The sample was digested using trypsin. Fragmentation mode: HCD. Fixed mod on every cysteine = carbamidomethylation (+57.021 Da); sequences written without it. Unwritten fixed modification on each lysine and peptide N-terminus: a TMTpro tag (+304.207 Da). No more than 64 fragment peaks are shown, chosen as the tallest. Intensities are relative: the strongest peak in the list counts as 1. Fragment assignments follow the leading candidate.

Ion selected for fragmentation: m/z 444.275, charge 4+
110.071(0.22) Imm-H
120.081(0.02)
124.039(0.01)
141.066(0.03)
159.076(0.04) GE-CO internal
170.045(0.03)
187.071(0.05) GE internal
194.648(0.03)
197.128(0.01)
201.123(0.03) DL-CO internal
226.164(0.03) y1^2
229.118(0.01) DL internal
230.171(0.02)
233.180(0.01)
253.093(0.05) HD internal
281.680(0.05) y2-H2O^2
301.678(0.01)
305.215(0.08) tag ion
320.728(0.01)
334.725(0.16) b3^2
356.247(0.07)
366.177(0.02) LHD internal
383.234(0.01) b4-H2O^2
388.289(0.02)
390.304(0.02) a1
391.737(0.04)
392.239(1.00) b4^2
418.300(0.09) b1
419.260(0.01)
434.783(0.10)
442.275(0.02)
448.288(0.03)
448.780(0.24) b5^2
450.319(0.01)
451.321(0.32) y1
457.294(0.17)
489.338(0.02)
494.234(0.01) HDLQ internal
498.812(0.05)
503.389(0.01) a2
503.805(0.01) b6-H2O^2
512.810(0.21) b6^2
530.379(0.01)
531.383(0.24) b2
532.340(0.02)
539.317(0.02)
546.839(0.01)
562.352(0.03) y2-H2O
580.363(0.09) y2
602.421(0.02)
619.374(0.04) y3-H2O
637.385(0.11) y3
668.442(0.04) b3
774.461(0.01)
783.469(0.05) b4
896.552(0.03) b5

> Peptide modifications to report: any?
No, none to report.

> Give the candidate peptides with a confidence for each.
LLHDLQIGEK
Confidence in the match: 99%
Next best: none found

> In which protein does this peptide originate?
RNA-binding protein 25 (RBM25, P49756), residues 146 to 155.

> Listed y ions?
y1, y2 and y3.

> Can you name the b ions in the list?
b1, b2, b3, b4, b5 and b6.

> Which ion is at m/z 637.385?
mz=637.385; ion=y3; description=the last 3 residues (GEK), charge 1+